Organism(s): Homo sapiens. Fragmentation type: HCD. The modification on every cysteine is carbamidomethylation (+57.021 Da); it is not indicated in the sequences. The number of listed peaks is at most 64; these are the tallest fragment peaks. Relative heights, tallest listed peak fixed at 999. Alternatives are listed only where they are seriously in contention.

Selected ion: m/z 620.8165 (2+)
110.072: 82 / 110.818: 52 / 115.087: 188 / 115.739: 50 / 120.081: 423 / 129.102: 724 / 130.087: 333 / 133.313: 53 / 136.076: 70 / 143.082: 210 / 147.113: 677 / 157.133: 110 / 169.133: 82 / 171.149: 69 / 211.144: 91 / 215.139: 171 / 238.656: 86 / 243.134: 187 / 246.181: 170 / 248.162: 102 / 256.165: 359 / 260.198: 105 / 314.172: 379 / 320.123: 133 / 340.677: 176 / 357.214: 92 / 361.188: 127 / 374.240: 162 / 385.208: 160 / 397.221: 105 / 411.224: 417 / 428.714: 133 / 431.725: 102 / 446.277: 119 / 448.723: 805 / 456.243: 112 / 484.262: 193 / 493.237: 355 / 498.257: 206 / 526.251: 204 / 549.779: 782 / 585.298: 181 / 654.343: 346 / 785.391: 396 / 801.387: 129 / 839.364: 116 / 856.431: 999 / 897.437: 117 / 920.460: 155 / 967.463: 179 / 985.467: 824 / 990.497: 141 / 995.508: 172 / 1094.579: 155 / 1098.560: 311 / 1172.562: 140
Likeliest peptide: AALEAMKDYTK
Probability correct: 0.99
Elemental formula: C54H89N13O18S
Monoisotopic mass: 1239.6169 Da
Mass error: +1.2 ppm
Organism: Homo sapiens
Matched peaks: 147.11 is y1, 248.16 is y2, 411.22 is y3, 526.25 is y4, 654.34 is y5, 785.39 is y6, 856.43 is y7, 428.71 is y7++, 985.47 is y8, 493.24 is y8++, 1098.56 is y9, 549.78 is y9++, 585.30 is y10++, 143.08 is b2, 256.17 is b3, 385.21 is b4, 456.24 is b5, 129.10 is y1-H2O, 130.09 is y1-NH3, 967.46 is y8-H2O, 115.09 is a2, 357.21 is a4, 215.14 is int. LE-CO, 243.13 is int. LE, 314.17 is int. ALE, 136.08 is imm(Y)